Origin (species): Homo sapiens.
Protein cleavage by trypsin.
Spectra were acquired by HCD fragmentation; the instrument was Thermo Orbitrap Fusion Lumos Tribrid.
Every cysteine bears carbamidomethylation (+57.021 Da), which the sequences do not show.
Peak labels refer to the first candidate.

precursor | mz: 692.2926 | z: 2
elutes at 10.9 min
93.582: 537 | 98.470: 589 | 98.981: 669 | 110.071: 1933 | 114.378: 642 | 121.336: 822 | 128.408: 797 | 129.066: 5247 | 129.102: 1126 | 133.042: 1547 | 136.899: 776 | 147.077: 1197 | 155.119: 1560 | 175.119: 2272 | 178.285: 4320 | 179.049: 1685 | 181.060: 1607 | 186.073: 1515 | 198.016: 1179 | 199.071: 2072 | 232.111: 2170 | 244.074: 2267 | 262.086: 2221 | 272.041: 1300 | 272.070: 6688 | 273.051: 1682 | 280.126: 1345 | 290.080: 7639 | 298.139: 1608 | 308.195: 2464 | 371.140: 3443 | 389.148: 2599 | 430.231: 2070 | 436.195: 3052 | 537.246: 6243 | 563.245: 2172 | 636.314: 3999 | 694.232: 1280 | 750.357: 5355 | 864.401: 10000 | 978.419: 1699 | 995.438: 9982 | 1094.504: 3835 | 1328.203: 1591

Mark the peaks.
y1 = 175.119; y3 = 436.195; y4 = 537.246; y5 = 636.314; y6 = 750.357; y7 = 864.401; y8 = 995.438; y9 = 1094.504; b2 = 290.080; b3 = 389.148; y8-NH3 = 978.419; b2-H2O = 272.070; b3-H2O = 371.140; a2 = 262.086; immonium C(cam) = 133.042

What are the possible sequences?
ECVMNNVTCTR
Match confidence: near certain, 99%
Alternatives: nothing close

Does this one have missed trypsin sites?
No missed cleavages.

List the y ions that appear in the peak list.
y1, y3, y4, y5, y6, y7, y8 and y9.